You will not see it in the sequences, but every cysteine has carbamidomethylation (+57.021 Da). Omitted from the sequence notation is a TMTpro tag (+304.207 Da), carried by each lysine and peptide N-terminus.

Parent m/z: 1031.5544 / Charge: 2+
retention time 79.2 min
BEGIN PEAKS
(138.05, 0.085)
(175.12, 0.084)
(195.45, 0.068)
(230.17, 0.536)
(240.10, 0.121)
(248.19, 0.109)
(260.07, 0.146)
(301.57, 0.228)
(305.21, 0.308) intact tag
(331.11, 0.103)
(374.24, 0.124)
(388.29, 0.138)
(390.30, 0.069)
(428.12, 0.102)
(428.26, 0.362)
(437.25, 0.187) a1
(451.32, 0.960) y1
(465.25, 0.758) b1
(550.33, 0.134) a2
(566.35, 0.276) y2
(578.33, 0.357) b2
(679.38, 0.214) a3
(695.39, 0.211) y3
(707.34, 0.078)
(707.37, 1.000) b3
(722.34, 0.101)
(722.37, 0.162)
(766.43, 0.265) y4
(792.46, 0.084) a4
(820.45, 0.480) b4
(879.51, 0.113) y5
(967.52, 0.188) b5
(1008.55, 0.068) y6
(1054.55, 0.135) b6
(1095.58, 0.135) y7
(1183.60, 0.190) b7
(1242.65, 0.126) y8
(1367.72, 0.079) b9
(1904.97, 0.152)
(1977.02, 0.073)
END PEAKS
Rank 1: CLELFSELAEDK - 99%
Molecular formula: C79[13C]14H150N16[15N]4O29S
Theoretical neutral mass: 2061.0949 Da
Error: -0.3 ppm
Order taken from the database: none

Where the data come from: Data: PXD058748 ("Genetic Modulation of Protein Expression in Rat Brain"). The specimen is from Rattus norvegicus. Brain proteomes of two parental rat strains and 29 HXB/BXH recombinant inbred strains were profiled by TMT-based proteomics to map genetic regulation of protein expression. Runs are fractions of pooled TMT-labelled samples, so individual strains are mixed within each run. The digest was prepared with trypsin. Instrument and fragmentation method: Orbitrap Fusion, HCD.